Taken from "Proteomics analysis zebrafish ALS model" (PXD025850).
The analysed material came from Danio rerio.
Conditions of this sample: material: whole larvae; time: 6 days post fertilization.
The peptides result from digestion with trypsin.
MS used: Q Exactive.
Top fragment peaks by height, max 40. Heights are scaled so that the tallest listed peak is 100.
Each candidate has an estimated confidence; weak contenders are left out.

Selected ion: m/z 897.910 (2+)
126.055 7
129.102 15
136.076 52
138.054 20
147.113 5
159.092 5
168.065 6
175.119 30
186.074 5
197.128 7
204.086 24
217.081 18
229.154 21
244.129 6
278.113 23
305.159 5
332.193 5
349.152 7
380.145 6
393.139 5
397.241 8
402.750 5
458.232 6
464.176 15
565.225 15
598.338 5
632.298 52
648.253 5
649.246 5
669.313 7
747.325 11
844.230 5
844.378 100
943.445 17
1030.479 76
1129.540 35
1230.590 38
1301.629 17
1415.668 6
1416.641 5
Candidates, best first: {"TDYNATVSVPDSSGPER": "very high, 99%"}
Elemental formula: C74H115N21O31
Intensity explained: 77%
Cleavages seen: 12 of 16
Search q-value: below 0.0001
Protein match: Heterogeneous nuclear ribonucleoprotein K (hnrnpk, F1QWB4)
Taxon: Danio rerio
Peak labels:
- 844.378: y8
- 1030.479: y10
- 136.076: Y immonium
- 632.298: y6
- 1230.590: y12
- 1129.540: y11
- 175.119: y1
- 278.113: int(YN)
- 217.081: b2
- 943.445: y9
- 1301.629: y13
- 565.225: b5
- 464.176: int(DYNA)
- 747.325: y7
- 197.128: int(VP)
- 349.152: int(YNA)
- 458.232: y4
- 380.145: b3
- 1415.668: y14
- 648.253: b6-H2O
- 649.246: b6-NH3
- 393.139: int(DYN)